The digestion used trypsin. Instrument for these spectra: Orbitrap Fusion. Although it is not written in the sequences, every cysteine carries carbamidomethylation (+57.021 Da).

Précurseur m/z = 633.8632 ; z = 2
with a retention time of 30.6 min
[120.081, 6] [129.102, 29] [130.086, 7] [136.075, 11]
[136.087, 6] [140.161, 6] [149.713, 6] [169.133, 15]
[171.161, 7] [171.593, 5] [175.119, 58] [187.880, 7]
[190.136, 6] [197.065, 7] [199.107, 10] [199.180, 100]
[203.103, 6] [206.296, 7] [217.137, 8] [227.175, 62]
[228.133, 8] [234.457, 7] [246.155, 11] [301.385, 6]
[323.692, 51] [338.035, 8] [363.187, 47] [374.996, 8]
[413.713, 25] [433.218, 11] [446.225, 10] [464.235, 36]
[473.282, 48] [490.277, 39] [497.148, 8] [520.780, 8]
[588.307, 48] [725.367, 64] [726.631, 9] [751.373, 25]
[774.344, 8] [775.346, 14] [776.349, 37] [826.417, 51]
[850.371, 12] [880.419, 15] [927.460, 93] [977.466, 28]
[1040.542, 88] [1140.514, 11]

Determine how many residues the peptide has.
The peptide is 11 residues long.

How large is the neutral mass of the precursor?
A neutral mass of 1265.712 Da follows from (m/z − 1.00728) × 2.

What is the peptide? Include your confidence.
LLLTTHDNIAR
Conf.: near certain, 99%
Other possibilities: none

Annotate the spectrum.
ion	m/z
y1	175.12
a2	199.18
int. TT	203.10
b2	227.18
int. NI	228.13
y2	246.16
y6^2	363.19
y7^2	413.71
b8-NH3^2	446.23
y8^2	464.24
y4	473.28
y9^2	520.78
y5	588.31
y6	725.37
y7	826.42
y8	927.46
y9	1040.54